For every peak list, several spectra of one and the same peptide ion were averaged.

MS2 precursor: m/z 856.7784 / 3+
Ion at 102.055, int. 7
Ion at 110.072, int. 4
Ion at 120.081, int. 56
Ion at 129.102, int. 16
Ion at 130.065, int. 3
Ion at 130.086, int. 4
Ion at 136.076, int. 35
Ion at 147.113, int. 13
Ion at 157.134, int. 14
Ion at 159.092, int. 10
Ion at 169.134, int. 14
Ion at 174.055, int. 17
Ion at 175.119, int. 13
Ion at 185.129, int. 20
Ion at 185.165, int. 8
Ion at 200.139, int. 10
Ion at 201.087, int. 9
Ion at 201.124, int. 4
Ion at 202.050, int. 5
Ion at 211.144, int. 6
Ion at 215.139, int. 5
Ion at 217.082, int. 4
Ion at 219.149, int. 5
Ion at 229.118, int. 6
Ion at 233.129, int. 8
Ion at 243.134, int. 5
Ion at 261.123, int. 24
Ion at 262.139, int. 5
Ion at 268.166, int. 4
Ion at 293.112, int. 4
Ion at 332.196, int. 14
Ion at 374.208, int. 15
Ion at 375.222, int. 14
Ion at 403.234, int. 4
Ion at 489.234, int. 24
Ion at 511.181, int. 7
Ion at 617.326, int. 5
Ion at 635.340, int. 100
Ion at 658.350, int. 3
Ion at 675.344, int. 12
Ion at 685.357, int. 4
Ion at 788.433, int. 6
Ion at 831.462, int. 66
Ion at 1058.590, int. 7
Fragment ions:
147.113: y(1) +K
262.139: y(2) +D
375.222: y(3) +L
635.340: y(5) +PY
831.462: y(7) +PV
1058.590: y(9) +NI
185.129: b(2) +AL
332.196: b(3) +F
403.234: b(4) +A
675.344: b(8)
788.433: b(9) +L
129.102: y(1)-H2O
130.086: y(1)-NH3
617.326: y(5)-H2O
157.134: a(2)
201.124: internal-LD-CO
211.144: internal-IP
229.118: internal-LD
233.129: internal-PY-CO
261.123: internal-PY
293.112: internal-YE
374.208: internal-PYL
489.234: internal-PYLD
685.357: internal-PVPYLD
102.055: imm E
120.081: imm F
136.076: imm Y
159.092: imm W
Proposed sequence: ALFASGGALYEWMINIPVPYLDK
Reliability: confident
Elemental formula: C123H182N26O32S | Share of listed intensity explained: 81% | Bond coverage: 11 of 22

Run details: Sample: Escherichia coli. How were the ions fragmented? By HCD.